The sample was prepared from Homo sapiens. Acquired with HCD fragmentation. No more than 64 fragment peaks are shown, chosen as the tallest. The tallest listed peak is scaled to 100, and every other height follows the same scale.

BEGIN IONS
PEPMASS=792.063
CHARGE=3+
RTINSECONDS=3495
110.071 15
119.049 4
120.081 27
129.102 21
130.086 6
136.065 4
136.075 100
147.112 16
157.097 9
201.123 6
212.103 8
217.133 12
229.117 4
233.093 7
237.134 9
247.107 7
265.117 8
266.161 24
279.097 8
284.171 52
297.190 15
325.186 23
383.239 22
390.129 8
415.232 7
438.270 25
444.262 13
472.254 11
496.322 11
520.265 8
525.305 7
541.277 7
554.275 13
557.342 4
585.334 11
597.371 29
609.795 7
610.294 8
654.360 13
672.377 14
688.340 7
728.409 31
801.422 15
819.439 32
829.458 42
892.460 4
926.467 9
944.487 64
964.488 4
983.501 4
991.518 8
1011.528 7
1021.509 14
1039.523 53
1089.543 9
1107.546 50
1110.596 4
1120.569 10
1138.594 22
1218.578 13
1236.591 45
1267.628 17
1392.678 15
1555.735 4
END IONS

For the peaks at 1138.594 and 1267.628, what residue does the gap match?
A difference of 129.034 is observed; it matches glutamate (E), residue mass 129.043.

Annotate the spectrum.
  110.071 immonium H
  120.081 immonium F
  129.102 y1-H2O
  130.086 y1-NH3
  136.075 immonium Y
  147.112 y1
  157.097 internal GV
  201.123 internal LS
  212.103 internal PGG
  217.133 a2
  229.117 internal VE
  233.093 internal TM
  237.134 internal VH
  266.161 y2-H2O
  279.097 internal YD
  284.171 y2
  325.186 internal PGGI
  383.239 y3
  415.232 y7 2+
  438.270 internal PGGIL
  444.262 a5
  472.254 b5
  496.322 y4
  525.305 internal PGGILS
  554.275 y9 2+
  557.342 a6
  585.334 b6
  597.371 y5
  609.795 y10-H2O 2+
  610.294 y10-H2O 2+ M+1
  654.360 b7-H2O
  728.409 y6
  801.422 b8-H2O
  819.439 b8
  829.458 y7
  926.467 y8-H2O
  944.487 y8
  964.488 b9-H2O
  1011.528 a10
  1021.509 b10-H2O
  1039.523 b10
  1089.543 y9-H2O
  1107.546 y9
  1110.596 a11
  1120.569 b11-H2O
  1138.594 b11
  1218.578 y10-H2O
  1236.591 y10
  1267.628 b12
  1392.678 y12
  1555.735 y13

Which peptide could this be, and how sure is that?
* FPGGILSFYGVEYDTMTLVHK | probable, 90%
* PFGGILSFYGVEYDTMTLVHK | outside chance, 10%

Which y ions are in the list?
y1, y2, y3, y4, y5, y6, y7, y8, y9, y10, y12 and y13.

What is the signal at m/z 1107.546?
m/z 1107.546 is y9: the last 9 residues (YDTMTLVHK), charge 1+.

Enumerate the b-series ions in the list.
b5, b6, b8, b10, b11 and b12.

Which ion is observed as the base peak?
The identity of the m/z 136.075 peak is immonium Y: the immonium ion of tyrosine.